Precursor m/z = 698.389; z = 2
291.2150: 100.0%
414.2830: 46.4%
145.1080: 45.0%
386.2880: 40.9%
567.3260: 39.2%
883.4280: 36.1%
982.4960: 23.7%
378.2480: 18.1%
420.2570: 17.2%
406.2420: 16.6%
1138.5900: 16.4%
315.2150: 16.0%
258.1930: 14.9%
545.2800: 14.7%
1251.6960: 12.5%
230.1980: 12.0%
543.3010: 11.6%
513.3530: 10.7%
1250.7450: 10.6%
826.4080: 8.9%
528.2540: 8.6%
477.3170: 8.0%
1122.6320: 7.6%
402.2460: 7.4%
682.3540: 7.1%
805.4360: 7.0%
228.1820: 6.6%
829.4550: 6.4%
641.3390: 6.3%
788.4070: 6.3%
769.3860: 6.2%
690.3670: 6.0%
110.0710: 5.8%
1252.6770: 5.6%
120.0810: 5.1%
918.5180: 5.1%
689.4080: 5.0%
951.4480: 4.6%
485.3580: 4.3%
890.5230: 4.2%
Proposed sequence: [+144.1021]-IGVVGGSDFEK[+144.1021] - 99%
Modified residues: an iTRAQ 4-plex tag on the N-terminus and an iTRAQ 4-plex tag on K11 | Theoretical neutral mass: 1394.7649 Da | Matched intensity: 73% | Backbone bonds with an ion: 10 of 10 | Protein: Phosphomannomutase 2 (Pmm2, Q9Z2M7) | Residues: 37-47 | Organism: Mus musculus | Measured neutral mass: 1394.763 Da | Order taken from the database: none
Ion assignments:
291.2150: 100.0% y1
414.2830: 46.4% b3
145.1080: 45.0% whole tag
386.2880: 40.9% a3
567.3260: 39.2% y3
883.4280: 36.1% y7
982.4960: 23.7% y8
378.2480: 18.1% ?
420.2570: 17.2% y2
406.2420: 16.6% ?
1138.5900: 16.4% y10
315.2150: 16.0% b2
258.1930: 14.9% b1
545.2800: 14.7% ?
1251.6960: 12.5% ?
230.1980: 12.0% a1
543.3010: 11.6% ?
513.3530: 10.7% b4
1250.7450: 10.6% ?
826.4080: 8.9% y6
528.2540: 8.6% ?
477.3170: 8.0% ?
1122.6320: 7.6% ?
402.2460: 7.4% y2-H2O
682.3540: 7.1% y4
805.4360: 7.0% ?
228.1820: 6.6% ?
829.4550: 6.4% b8
641.3390: 6.3% ?
788.4070: 6.3% ?
769.3860: 6.2% y5
690.3670: 6.0% ?
110.0710: 5.8% ?
1252.6770: 5.6% ?
120.0810: 5.1% immonium F
918.5180: 5.1% ?
689.4080: 5.0% ?
951.4480: 4.6% ?
485.3580: 4.3% a4
890.5230: 4.2% ?

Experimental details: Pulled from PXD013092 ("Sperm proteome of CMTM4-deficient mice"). Species sampled: Mus musculus. Sample details: material: sperm; itraq mix: Cmtm4 knockout and wild type. Digested with trypsin. The instrument was Q Exactive.